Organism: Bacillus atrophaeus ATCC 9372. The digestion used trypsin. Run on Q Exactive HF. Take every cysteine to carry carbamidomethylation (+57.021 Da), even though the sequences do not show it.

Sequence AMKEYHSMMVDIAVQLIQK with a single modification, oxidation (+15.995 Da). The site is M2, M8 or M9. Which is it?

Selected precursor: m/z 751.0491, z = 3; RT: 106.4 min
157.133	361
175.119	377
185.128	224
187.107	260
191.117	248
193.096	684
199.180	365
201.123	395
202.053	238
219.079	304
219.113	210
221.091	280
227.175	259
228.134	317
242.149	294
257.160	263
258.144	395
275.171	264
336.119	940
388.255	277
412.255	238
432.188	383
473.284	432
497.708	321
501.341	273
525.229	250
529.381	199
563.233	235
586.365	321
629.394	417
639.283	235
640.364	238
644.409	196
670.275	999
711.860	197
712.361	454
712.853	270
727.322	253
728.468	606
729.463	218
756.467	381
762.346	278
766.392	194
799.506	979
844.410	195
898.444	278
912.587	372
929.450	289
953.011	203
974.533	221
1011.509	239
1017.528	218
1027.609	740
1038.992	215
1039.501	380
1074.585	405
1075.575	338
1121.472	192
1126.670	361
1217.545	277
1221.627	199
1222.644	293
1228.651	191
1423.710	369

The position is M2, as in AM(+15.99)KEYHSMMVDIAVQLIQK. On the basis of b2+ at 219.079, b7++ at 432.188 and b5+ at 639.283, the site that fits is M2, not M8. Agreement with b2+ at 219.079, b7++ at 432.188 and b8++ at 497.708 is found for M2 but not for M9.

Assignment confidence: 0.99
Ion assignments:
* 670.28 = b11++
* 799.51 = y7+
* 1027.61 = y9+
* 728.47 = y6+
* 629.39 = y5+
* 258.14 = y2-NH3+
* 432.19 = b7++
* 912.59 = y8+
* 1126.67 = y10+
* 497.71 = b8++
* 219.08 = b2+
* 762.35 = b13++
* 388.26 = y3+
* 501.34 = y4+
* 275.17 = y2+
* 257.16 = y2-H2O+
* 412.26 = int IAVQ
* 563.23 = b9++
* 639.28 = b5+